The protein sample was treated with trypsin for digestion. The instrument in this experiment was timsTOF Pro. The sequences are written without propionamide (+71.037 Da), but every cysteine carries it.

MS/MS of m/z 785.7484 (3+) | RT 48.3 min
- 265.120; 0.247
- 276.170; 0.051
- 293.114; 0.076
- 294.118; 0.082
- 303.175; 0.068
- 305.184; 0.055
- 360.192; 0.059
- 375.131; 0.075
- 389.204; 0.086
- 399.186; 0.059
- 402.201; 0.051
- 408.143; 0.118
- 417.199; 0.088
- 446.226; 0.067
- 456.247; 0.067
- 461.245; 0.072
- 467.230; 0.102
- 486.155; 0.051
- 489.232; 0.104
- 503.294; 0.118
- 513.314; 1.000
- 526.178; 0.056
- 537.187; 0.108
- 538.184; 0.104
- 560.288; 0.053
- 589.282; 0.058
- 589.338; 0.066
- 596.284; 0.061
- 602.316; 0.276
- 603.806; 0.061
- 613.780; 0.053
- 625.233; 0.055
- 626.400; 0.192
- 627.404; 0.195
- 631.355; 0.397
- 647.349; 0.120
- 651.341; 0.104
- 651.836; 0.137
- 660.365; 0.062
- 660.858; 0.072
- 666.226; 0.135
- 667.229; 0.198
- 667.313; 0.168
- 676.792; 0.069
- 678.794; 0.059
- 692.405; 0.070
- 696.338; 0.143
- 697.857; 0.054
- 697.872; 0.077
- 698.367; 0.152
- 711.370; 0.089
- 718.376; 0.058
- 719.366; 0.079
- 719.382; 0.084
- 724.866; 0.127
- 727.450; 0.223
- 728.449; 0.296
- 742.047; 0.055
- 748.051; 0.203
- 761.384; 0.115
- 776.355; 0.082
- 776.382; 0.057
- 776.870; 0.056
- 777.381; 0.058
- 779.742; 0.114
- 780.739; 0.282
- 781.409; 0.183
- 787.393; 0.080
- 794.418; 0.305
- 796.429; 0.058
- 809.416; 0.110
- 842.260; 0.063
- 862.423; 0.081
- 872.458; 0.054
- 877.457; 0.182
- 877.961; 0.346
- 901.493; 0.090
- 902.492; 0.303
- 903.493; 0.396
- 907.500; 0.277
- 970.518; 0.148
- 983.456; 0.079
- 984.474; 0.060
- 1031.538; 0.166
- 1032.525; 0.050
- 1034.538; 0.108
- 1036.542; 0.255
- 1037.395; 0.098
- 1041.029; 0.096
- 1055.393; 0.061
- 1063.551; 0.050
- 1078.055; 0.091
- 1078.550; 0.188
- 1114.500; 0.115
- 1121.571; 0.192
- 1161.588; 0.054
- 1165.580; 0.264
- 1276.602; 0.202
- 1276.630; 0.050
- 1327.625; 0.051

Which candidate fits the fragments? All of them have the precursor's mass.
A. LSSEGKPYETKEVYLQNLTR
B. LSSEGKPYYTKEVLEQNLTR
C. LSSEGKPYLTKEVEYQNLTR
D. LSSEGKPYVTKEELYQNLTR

D, peptide LSSEGKPYVTKEELYQNLTR.

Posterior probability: 99%
Ions assigned: [(276.17, "y2+"), (360.19, "internal PYV"), (389.20, "y6-NH3++"), (399.19, "b4-H2O+"), (402.20, "internal SEGK"), (417.20, "b4+"), (503.29, "y4+"), (589.34, "internal PYVTK"), (602.32, "b6+"), (631.36, "y5+"), (647.35, "y10++"), (651.34, "b12-H2O++"), (651.84, "b12-NH3++"), (697.87, "y11++"), (718.38, "internal PYVTKE"), (724.87, "b13++"), (748.05, "y19+++"), (777.38, "y6-NH3+"), (779.74, "parent-H2O+++"), (781.41, "b14++"), (794.42, "y6+"), (862.42, "b8+"), (877.46, "y14++"), (877.96, "y14++ 13C"), (907.50, "y7+"), (1031.54, "b18-H2O++"), (1034.54, "y17++"), (1036.54, "y8+"), (1078.06, "y18++"), (1078.55, "y18++ 13C"), (1121.57, "y19++"), (1165.58, "y9+")]